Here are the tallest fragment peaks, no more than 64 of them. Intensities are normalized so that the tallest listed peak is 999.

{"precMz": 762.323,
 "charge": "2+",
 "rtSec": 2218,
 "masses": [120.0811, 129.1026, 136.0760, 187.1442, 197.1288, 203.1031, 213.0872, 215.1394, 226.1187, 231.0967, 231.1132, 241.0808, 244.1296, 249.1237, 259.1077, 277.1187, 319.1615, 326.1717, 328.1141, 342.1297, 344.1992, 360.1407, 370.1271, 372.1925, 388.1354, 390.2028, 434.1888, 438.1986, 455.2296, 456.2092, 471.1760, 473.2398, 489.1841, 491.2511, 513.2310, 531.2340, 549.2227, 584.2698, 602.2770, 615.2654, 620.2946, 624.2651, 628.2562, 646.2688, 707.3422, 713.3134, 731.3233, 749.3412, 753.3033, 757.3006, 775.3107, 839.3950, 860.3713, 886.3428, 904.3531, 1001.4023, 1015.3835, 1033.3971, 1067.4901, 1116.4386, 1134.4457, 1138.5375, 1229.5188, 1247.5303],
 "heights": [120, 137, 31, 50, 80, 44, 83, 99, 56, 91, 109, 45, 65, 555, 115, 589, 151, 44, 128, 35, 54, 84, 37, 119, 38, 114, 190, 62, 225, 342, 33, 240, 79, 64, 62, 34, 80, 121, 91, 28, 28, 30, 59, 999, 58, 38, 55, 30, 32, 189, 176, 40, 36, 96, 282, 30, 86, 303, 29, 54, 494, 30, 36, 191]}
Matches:
1. EFLTEEEPDDKGD, confident
Elemental formula: C64H94N14O29; Monoisotopic mass: 1522.6311 Da; Explained intensity: 85%; Source protein: Cyclin-dependent kinase 8 (CDK8, P49336); Location: 357-369; Precursor neutral mass: 1522.631 Da
Fragment matches: 120.0811 = imm(F) | 187.1442 = LT-CO internal | 197.1288 = LT-H2O internal | 203.1031 = TE-CO internal | 213.0872 = PD internal | 215.1394 = LT internal | 231.0967 = TE internal | 244.1296 = DK internal | 249.1237 = a2+ | 259.1077 = b2-H2O+ | 277.1187 = b2+ | 319.1615 = y3+ | 328.1141 = PDD internal | 342.1297 = EPD internal | 360.1407 = TEE internal | 370.1271 = EEE-H2O internal | 372.1925 = b3-H2O+ | 388.1354 = EEE internal | 390.2028 = b3+ | 434.1888 = y4+ | 456.2092 = PDDK internal | 471.1760 = EEPD internal | 473.2398 = b4-H2O+ | 489.1841 = TEEE internal | 491.2511 = b4+ | 513.2310 = PDDKG internal | 602.2770 = b5-H2O+ | 615.2654 = y11-H2O++ | 620.2946 = b5+ | 624.2651 = y11++ | 628.2562 = y6-H2O+ | 646.2688 = y6+ | 731.3233 = b6-H2O+ | 749.3412 = b6+ | 757.3006 = y7-H2O+ | 775.3107 = y7+ | 860.3713 = b7-H2O+ | 886.3428 = y8-H2O+ | 904.3531 = y8+ | 1015.3835 = y9-H2O+ | 1033.3971 = y9+ | 1116.4386 = y10-H2O+ | 1134.4457 = y10+ | 1229.5188 = y11-H2O+ | 1247.5303 = y11+

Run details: The sample was taken from Homo sapiens. Frag. method: HCD.